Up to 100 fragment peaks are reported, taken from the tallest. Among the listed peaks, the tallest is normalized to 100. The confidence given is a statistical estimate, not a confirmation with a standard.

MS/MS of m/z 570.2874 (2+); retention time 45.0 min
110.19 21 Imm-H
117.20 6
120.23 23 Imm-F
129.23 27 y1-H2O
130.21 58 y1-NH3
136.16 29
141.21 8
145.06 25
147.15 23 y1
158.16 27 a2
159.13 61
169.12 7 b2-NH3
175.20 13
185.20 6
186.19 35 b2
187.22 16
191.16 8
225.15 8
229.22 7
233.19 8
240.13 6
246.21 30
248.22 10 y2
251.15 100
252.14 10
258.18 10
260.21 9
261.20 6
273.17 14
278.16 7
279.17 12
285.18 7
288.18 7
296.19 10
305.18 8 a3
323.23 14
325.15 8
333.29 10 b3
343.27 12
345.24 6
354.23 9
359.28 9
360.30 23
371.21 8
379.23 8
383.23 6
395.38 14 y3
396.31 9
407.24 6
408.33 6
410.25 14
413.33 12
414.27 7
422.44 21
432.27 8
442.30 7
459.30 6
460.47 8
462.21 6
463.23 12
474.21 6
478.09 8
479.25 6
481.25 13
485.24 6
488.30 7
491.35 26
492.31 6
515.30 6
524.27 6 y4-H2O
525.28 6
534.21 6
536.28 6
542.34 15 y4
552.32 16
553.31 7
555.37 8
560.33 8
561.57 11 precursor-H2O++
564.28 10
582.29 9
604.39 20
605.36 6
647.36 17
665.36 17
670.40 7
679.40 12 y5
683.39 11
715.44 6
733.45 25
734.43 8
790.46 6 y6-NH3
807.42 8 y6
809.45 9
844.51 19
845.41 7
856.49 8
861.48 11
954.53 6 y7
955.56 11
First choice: NAFQHFFTK
Posterior probability: 99%
Formula: C55H74N14O13; Precursor mass error: +3.7 ppm; Intensity explained: 25%; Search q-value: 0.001; Protein: Uncharacterized protein (Tb11.02.3180, Q385L8); Observed mass: 1138.560 Da

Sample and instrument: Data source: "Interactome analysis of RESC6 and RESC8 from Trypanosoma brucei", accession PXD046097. The sample is from Trypanosoma brucei. Protease for the digest: trypsin. The instrument in this experiment was Orbitrap Fusion Lumos; ions were fragmented by HCD. Fragment m/z values are accurate only to about 0.5.